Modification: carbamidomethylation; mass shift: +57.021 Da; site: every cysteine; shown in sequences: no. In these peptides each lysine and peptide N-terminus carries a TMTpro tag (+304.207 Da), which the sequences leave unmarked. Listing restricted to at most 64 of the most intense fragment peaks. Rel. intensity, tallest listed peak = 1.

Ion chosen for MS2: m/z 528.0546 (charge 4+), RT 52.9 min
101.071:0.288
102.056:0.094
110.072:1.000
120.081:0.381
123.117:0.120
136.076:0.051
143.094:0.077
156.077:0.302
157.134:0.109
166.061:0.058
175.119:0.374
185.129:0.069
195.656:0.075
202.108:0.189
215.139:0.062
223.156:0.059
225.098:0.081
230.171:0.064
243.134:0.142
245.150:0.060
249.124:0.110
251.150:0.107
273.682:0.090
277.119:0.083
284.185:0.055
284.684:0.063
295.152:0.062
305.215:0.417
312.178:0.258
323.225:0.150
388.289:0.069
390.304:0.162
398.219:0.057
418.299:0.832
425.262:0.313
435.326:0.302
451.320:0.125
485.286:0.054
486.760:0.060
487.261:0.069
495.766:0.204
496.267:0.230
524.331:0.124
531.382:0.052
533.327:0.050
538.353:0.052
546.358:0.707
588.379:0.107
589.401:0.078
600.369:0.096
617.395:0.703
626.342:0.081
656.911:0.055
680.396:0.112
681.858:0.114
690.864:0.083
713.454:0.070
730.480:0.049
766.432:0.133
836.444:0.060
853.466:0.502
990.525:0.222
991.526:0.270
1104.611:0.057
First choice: LQALEFLHSNQVIHR (confidence 0.99)
Formula: C89[13C]7H154N26[15N]2O25
Explained intensity: 76%
Peptide ends: one end was not made by the enzyme
Residues the ladder does not order: E5-L7, N10-Q11
Fragment annotation: 101.071 (immonium Q), 102.056 (immonium E), 110.072 (immonium H), 120.081 (immonium F), 157.134 (internal AL-CO), 175.119 (y1+), 185.129 (internal AL), 215.139 (internal LE-CO), 223.156 (internal LH-CO), 225.098 (internal HS), 243.134 (internal LE), 249.124 (internal EF-CO), 251.150 (internal LH), 277.119 (internal EF), 295.152 (y2-NH3+), 305.215 (cleaved tag), 312.178 (y2+), 390.304 (a1+), 398.219 (internal FLH), 418.299 (b1+), 425.262 (y3+), 486.760 (y8-H2O++), 487.261 (y8-H2O++ isotope), 495.766 (y8++), 496.267 (y8++ isotope), 524.331 (y4+), 546.358 (b2+), 589.401 (a3+), 600.369 (b3-NH3+), 617.395 (b3+), 713.454 (b4-NH3+), 730.480 (b4+), 766.432 (y6+), 836.444 (y7-NH3+), 853.466 (y7+), 990.525 (y8+), 991.526 (y8+ isotope)

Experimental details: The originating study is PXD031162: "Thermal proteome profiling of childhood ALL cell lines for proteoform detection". Organism(s): Homo sapiens. Recorded for this sample: material: cells; health: childhood B cell precursor acute lymphoblastic leukemia; extract: soluble protein after heat treatment; fraction: 55. Cleaved with trypsin. Instrument: Q Exactive HF, HCD.